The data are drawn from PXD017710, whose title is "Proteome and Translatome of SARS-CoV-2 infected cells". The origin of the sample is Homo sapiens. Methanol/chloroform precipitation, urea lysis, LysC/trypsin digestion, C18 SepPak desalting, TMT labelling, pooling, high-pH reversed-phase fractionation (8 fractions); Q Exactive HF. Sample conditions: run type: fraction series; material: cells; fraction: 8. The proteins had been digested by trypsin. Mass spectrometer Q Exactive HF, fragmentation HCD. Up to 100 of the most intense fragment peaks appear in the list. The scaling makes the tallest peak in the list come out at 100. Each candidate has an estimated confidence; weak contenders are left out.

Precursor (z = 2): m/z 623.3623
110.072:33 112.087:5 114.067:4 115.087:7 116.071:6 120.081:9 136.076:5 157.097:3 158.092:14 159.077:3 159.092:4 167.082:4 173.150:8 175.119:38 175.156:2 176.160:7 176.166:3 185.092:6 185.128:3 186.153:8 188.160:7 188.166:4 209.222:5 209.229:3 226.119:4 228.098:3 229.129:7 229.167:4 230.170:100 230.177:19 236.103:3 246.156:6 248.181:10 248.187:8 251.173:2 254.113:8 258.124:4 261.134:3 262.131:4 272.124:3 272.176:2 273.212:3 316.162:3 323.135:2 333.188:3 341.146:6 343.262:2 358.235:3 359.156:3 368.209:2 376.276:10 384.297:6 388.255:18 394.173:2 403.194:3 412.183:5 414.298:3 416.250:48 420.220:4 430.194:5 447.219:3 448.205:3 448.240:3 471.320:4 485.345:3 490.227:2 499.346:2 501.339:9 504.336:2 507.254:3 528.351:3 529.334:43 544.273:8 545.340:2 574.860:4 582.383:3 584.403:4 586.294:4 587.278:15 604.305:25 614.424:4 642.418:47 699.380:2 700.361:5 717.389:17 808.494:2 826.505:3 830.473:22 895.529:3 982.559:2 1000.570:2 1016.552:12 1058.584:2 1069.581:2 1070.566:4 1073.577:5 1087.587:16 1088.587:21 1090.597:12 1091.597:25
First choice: [+229.1629]-WILPSSSAR
Posterior probability: 0.99
Not ruled out: none found
Monoisotopic mass: 1244.7080 Da
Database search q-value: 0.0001
Precursor neutral mass: 1244.710 Da
What each peak is:
mz,ion
230.170,whole tag
416.250,b1+
642.418,b3+
529.334,b2+
175.119,y1+
604.305,y6+
830.473,y8+
388.255,a1+
717.389,y7+
587.278,y6-NH3+
158.092,y1-NH3+
501.339,a2+
254.113,internal PSS-H2O
229.129,y2-NH3+
185.092,internal PS
246.156,y2+
112.087,R-NH3 immonium
430.194,internal PSSSA
700.361,y7-NH3+
159.092,W immonium
167.082,internal PS-H2O
420.220,y4+
586.294,y6-H2O+
614.424,a3+
157.097,internal PS-CO
359.156,internal PSSS
159.077,internal SA
507.254,y5+
895.529,b6-H2O+
826.505,b5+
272.124,internal PSS
333.188,y3+
403.194,y4-NH3+
316.162,y3-NH3+
982.559,b7-H2O+
699.380,y7-H2O+
808.494,b5-H2O+
490.227,y5-NH3+
1000.570,b7+